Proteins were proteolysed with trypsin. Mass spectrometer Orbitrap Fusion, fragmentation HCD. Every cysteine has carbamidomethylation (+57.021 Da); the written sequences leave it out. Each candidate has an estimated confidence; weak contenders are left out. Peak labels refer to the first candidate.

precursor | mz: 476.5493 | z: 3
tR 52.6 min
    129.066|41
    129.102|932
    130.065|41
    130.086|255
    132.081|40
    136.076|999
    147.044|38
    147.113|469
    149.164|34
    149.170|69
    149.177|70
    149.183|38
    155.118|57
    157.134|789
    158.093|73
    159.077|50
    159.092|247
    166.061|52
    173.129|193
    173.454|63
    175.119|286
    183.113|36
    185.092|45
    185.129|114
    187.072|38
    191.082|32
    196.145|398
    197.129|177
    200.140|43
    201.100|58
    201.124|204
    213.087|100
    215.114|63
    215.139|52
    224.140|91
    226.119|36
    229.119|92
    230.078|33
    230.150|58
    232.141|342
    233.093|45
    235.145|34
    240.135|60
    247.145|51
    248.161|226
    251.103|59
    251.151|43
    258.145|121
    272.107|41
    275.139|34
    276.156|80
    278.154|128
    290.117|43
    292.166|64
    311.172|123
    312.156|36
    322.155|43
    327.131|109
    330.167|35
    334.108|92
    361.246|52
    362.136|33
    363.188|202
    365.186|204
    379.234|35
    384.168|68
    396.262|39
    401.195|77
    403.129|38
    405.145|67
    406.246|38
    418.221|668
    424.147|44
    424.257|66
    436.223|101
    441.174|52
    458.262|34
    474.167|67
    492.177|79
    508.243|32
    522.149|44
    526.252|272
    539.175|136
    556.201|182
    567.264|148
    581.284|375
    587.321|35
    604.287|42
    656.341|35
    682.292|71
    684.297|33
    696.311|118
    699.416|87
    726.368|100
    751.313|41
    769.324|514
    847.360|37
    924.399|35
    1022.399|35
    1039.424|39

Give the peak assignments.
175.119: y1, 232.141: y2, 418.221: y3, 581.284: y4, 696.311: y5, 924.399: y7, 1039.424: y8, 292.166: b2, 847.360: b7, 158.093: y1-NH3, 215.114: y2-NH3, 401.195: y3-NH3, 201.100: y3-NH3^2, 1022.399: y8-NH3, 275.139: b2-NH3, 327.131: internal PDN, 441.174: internal PDNN, 556.201: internal PDNND, 136.076: imm(Y), 159.092: imm(W)

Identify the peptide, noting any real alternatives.
YKPDNNDYWGR - 0.99
Further peaks fit a co-eluting peptide: AISDMASMK/2 at m/z 477.23, with 147.113: y1, 185.129: b2, 278.154: y2, 365.186: y3, 436.223: y4, 567.264: y5, 682.292: y6, 769.324: y7